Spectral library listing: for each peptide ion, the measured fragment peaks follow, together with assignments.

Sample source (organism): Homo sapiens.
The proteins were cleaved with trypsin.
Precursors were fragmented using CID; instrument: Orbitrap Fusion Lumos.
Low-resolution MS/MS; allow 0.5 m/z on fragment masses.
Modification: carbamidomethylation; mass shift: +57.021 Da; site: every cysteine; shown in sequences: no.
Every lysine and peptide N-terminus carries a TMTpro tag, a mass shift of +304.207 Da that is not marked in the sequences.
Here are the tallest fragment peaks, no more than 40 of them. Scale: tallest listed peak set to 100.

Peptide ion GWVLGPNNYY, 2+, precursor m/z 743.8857
345.26 (2%) / 451.39 (2%) / 548.37 (4%) = b2 / 571.93 (3%) / 576.20 (2%) / 609.54 (2%) / 639.45 (3%) / 644.94 (1%) /
647.36 (32%) = b3 / 648.44 (3%) = b3 M+1 / 653.42 (100%) / 670.33 (7%) = y5 / 694.61 (3%) / 710.23 (7%) = y6-NH3 / 711.19 (2%) = y6-NH3 M+1 / 715.65 (2%) /
721.84 (2%) / 722.82 (2%) / 726.23 (3%) / 727.29 (41%) = y6 / 728.41 (5%) = y6 M+1 / 731.85 (3%) / 732.78 (6%) / 735.11 (22%) = parent-H2O++ /
736.29 (3%) / 759.65 (3%) / 760.50 (49%) = b4 / 799.76 (2%) / 817.46 (9%) = b5 / 823.33 (4%) = y7-NH3 / 832.99 (2%) / 840.34 (28%) = y7 /
841.40 (5%) = y7 M+1 / 846.85 (2%) / 878.43 (2%) / 938.60 (1%) / 939.50 (3%) = y8 / 940.24 (2%) / 1028.67 (2%) = b7 / 1142.63 (4%) = b8
Reliability: high